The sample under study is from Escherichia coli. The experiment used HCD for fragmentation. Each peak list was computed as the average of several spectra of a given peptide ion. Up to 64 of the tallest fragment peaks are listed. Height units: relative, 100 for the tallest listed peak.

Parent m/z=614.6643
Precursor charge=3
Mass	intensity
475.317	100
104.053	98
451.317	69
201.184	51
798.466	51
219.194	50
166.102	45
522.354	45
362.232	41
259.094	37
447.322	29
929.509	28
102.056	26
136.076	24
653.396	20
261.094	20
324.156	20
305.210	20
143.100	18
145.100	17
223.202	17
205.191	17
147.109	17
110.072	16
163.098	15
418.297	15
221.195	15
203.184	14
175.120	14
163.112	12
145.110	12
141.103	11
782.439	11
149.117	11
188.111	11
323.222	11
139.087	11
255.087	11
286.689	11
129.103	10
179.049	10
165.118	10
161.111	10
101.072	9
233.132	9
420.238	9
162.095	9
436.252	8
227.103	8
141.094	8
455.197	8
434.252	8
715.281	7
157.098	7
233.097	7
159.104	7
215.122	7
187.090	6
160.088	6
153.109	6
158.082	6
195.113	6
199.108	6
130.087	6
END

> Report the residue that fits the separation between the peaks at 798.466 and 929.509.
The peaks are 131.043 apart, matching methionine (M) with residue mass 131.040.

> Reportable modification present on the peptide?
Yes, the peptide carries an iTRAQ 8-plex tag on the N-terminus and an iTRAQ 8-plex tag on K11.

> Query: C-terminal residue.
Lysine [K].

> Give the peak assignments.
475.317 [b2], 104.053 [immonium M], 451.317 [y1], 798.466 [b5], 522.354 [y2], 362.232 [b1], 447.322 [a2], 929.509 [b6], 102.056 [immonium E], 653.396 [y3], 324.156 [int PPE], 305.210 [cleaved tag], 782.439 [y4], 455.197 [int PPEM], 715.281 [int PPEMME]

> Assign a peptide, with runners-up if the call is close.
1. [+304.2054]-GLPPEMMEMAK[+304.2054]: confident, 99%

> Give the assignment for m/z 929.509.
At m/z 929.509 the ion is b6, which denotes the first 6 residues (GLPPEM), charge 1+.

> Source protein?
Co-chaperone protein DjlA (djlA, P31680), residues 241 to 251.

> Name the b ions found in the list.
b1, b2, b5 and b6.